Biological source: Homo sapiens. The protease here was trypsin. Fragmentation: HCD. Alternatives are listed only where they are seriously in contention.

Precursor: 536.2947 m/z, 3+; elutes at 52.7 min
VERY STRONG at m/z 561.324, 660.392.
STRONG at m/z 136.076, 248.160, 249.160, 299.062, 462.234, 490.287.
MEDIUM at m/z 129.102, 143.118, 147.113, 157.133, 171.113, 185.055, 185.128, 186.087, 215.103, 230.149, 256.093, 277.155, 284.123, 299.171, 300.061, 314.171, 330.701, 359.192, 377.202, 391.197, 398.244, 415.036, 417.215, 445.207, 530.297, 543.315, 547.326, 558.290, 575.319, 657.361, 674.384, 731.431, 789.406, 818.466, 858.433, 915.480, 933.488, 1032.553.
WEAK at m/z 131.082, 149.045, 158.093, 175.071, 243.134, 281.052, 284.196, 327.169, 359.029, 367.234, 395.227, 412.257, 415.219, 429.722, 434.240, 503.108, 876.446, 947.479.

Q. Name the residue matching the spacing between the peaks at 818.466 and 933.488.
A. It works out to 115.022, which fits aspartate (D) (residue mass 115.027).

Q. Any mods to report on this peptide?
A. No.

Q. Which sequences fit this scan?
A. YLNALVDSAVALETK
Est. probability: 99%
Alternatives: n/a

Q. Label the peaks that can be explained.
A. y1-H2O = 129.10, imm(Y) = 136.08, AV-CO internal = 143.12, y1 = 147.11, AL-CO internal = 157.13, NA-CO internal = 158.09, AV internal = 171.11, AL internal = 185.13, NA internal = 186.09, VD internal = 215.10, y2-H2O = 230.15, LE internal = 243.13, y2 = 248.16, a2 = 249.16, b2 = 277.16, ALV internal = 284.20, LNA internal = 299.17, ALE internal = 314.17, y6++ = 330.70, y3-H2O = 359.19, y3 = 377.20, b3 = 391.20, LNAL internal = 412.26, LVDS internal = 415.22, a4 = 434.24, b4-NH3 = 445.21, b4 = 462.23, y4 = 490.29, y5-H2O = 543.32, a5 = 547.33, b5-NH3 = 558.29, y5 = 561.32, b5 = 575.32, b6-NH3 = 657.36, y6 = 660.39, b6 = 674.38, y7 = 731.43, b7 = 789.41, y8 = 818.47, b8-H2O = 858.43, b8 = 876.45, y9-H2O = 915.48, y9 = 933.49, b9 = 947.48, y10 = 1032.55

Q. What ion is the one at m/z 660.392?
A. m/z 660.392 corresponds to y6, i.e. the last 6 residues (VALETK), charge 1+.

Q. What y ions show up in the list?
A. y1, y2, y3, y4, y5, y6, y7, y8, y9 and y10.

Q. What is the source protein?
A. HAUS augmin-like complex subunit 1 (HAUS1, Q96CS2), residues 94 to 108.

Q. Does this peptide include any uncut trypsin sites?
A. The peptide contains none.